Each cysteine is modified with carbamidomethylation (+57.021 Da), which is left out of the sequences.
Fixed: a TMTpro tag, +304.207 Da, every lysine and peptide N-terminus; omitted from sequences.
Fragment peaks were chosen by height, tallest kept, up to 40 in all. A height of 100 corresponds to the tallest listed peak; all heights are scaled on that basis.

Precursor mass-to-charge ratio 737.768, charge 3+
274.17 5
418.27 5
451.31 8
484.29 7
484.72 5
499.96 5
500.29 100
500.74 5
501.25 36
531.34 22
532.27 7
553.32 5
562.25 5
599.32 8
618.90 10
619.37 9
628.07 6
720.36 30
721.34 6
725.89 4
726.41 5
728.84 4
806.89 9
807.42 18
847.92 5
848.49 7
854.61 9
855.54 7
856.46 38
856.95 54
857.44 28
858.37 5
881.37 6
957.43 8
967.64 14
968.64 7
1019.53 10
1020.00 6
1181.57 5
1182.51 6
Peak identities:
274.17: y_2
418.27: b_1
500.29: y_4
531.34: b_2
532.27: b_2 isotope
562.25: b_8-H2O++
599.32: y_5
618.90: b_9-H2O++
628.07: b_9++
807.42: b_12++
854.61: b_5
856.95: b_13++
957.43: y_8
967.64: b_6
968.64: b_6 isotope
1019.53: b_16++
Ranked matches:
1) LIPLLLSSLNDEVPEVR (0.99)
Modifications: only the fixed ones | Calculated mass: 2210.2847 Da | Explained intensity: 53% | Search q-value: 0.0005 | From protein: Dynein axonemal assembly factor 5 (DNAAF5, Q86Y56) | Location: 286-302 | Organism: Homo sapiens | Observed mass: 2210.282 Da | Stretches of unproven order: P3-L5, S7-L9, N10-E12, P14-E15

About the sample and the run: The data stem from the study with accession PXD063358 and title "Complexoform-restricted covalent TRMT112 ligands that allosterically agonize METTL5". Source species: Homo sapiens. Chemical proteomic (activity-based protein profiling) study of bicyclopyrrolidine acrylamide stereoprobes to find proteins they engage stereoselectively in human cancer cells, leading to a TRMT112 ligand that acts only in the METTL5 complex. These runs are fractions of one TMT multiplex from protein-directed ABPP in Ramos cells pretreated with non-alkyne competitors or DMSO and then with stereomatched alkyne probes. The sample: strain: Ramos; material: cells; extract: streptavidin enrichment of probe-labelled proteins (protein-directed ABPP); method: TMT multiplex, MS3, Orbitrap; multiplexed conditions: DMSO or competitors FWG-1A, FWG-1B, FWG-2A, FWG-2B (50 µM, 3 h) followed by alkyne probes FWG-3A, FWG-3B, FWG-4A, FWG-4B (10 µM, 1 h); fraction: 10. Digestion of the proteins employed trypsin. Fragment ions were generated by CID. Fragment masses are of low resolution, good to about 0.5 m/z.